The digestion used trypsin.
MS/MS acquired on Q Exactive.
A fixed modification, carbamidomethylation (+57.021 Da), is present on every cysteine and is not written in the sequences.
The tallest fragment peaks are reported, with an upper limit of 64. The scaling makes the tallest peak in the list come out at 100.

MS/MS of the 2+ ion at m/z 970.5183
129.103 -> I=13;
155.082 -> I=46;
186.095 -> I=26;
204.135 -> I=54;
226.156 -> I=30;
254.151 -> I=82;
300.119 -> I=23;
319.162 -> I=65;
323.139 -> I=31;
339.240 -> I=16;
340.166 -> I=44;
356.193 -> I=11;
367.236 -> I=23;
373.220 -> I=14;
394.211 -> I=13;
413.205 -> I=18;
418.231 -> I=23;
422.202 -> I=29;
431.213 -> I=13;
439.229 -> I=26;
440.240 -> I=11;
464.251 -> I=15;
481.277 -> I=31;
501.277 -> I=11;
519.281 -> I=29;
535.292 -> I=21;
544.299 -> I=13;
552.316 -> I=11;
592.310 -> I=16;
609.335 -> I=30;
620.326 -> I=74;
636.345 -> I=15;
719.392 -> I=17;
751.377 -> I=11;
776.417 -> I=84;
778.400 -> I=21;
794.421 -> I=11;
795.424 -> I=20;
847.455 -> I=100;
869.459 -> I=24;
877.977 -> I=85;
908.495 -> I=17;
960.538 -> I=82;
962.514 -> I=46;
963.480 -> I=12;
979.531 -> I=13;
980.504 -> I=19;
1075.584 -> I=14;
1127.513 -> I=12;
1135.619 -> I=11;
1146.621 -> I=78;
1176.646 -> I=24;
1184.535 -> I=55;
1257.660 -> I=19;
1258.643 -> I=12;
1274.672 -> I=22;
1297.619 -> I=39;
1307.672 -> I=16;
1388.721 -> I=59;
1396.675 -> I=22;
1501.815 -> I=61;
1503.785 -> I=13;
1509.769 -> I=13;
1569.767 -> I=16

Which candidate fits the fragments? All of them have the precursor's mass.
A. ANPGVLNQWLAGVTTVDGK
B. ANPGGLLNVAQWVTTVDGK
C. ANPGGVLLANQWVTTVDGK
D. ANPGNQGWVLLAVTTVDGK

Best fit: A

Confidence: 99%
Peak annotations: 204.135 is y2 | 319.162 is y3 | 418.231 is y4 | 519.281 is y5 | 620.326 is y6 | 719.392 is y7 | 776.417 is y8 | 847.455 is y9 | 960.538 is y10 | 1146.621 is y11 | 1274.672 is y12 | 1388.721 is y13 | 1501.815 is y14 | 877.977 is y17++ | 340.166 is b4 | 439.229 is b5 | 552.316 is b6 | 794.421 is b8 | 980.504 is b9 | 129.103 is y1-H2O | 1257.660 is y12-NH3 | 869.459 is y17-NH3++ | 323.139 is b4-NH3 | 422.202 is b5-NH3 | 535.292 is b6-NH3 | 155.082 is internal PG | 254.151 is internal PGV | 356.193 is internal LNQ | 367.236 is internal PGVL | 481.277 is internal PGVLN | 609.335 is internal PGVLNQ
Another precursor seems to contribute: SADVDFMTIGQYLQPTR, 2+, precursor 971.48. Ions: 373.220 is y3 | 501.277 is y4 | 962.514 is y8 | 1176.646 is y10 | 1307.672 is y11 | 1569.767 is y13